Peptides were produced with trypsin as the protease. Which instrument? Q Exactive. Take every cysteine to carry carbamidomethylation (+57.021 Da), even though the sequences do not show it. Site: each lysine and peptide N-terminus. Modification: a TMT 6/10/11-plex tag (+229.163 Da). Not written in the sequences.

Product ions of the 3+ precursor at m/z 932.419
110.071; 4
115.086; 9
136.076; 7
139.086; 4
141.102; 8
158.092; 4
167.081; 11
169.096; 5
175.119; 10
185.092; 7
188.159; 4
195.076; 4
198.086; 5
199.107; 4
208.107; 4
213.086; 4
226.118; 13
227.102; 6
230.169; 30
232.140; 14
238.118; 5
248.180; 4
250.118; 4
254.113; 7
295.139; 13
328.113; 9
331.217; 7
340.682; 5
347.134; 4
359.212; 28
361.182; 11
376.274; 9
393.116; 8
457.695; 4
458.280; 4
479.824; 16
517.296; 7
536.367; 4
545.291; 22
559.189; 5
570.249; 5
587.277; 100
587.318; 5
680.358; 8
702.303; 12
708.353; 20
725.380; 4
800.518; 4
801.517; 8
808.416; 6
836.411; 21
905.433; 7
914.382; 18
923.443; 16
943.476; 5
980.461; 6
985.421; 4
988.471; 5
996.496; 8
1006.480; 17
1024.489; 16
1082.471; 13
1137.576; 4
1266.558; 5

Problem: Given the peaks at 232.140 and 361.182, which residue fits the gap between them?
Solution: The gap is 129.042, which matches glutamate (E), residue mass 129.043.

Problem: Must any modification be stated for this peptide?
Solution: Yes (phosphorylation on S10).

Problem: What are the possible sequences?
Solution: EWYQSTIPQS[Phospho]PSPAPDDPEEGR
Confidence: 0.95
Other contenders: EWYQSTIPQSPS[Phospho]PAPDDPEEGR - 0.05

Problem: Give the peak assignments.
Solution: [(136.076, "imm(Y)"), (141.102, "PA-CO internal"), (158.092, "y1-NH3"), (167.081, "PS-H2O internal"), (169.096, "PA internal"), (175.119, "y1"), (185.092, "PS internal"), (199.107, "PE-CO internal"), (213.086, "PD internal"), (226.118, "PQ internal"), (227.102, "PE internal"), (230.169, "cleaved tag"), (232.140, "y2"), (328.113, "PDD internal"), (331.217, "a1"), (359.212, "b1"), (361.182, "y3"), (393.116, "PQS[Phospho] internal"), (457.695, "y8 2+"), (517.296, "a2"), (545.291, "b2"), (570.249, "y5-NH3"), (587.277, "y5"), (680.358, "a3"), (702.303, "y6"), (708.353, "b3"), (808.416, "a4"), (836.411, "b4"), (905.433, "b5-H2O"), (914.382, "y8"), (923.443, "b5"), (985.421, "y9"), (996.496, "a6"), (1006.480, "b6-H2O"), (1024.489, "b6"), (1082.471, "y10"), (1137.576, "b7"), (1266.558, "y12")]

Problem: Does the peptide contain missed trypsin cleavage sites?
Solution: None were missed.

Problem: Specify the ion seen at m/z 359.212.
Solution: The annotation at m/z 359.212 is b1, which stands for the first residue (E), charge 1+.

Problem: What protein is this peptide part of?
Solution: 3',5'-cyclic-AMP phosphodiesterase 4D (PDE4D, Q08499), residues 706 to 727.

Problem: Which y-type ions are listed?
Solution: y1, y2, y3, y5, y6, y8, y9, y10 and y12.